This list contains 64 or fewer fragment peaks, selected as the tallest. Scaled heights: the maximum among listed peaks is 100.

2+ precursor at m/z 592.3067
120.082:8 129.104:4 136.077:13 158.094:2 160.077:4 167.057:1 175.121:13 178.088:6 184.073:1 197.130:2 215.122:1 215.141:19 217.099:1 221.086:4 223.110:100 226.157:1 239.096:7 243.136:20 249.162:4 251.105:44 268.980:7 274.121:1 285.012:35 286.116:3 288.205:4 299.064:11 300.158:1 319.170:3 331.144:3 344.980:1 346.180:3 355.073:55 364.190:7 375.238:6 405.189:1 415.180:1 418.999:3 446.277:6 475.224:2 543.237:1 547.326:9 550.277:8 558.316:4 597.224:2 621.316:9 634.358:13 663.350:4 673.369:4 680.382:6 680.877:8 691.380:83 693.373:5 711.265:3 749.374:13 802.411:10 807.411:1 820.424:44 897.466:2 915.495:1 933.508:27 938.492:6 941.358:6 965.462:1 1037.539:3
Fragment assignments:
- 175.12: y1 +R
- 288.21: y2 +L
- 375.24: y3 +S
- 446.28: y4 +A
- 547.33: y5 +T
- 634.36: y6 +S
- 691.38: y7 +G
- 820.42: y8 +E
- 933.51: y9 +L
- 251.11: b2 +SY
- 364.19: b3 +L
- 158.09: y1-NH3
- 673.37: y7-H2O
- 802.41: y8-H2O
- 915.50: y9-H2O
- 346.18: b3-H2O
- 475.22: b4-H2O
- 223.11: a2
- 215.14: internal LE-CO
- 243.14: internal LE
- 300.16: internal LEG
- 136.08: imm Y
What it could be:
  SYLEGSTASLR [very strong]
Monoisotopic mass: 1182.5881 Da | Species: Homo sapiens | Measured neutral mass: 1182.599 Da

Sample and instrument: The biological source of the sample is Homo sapiens. The method of fragmentation was HCD.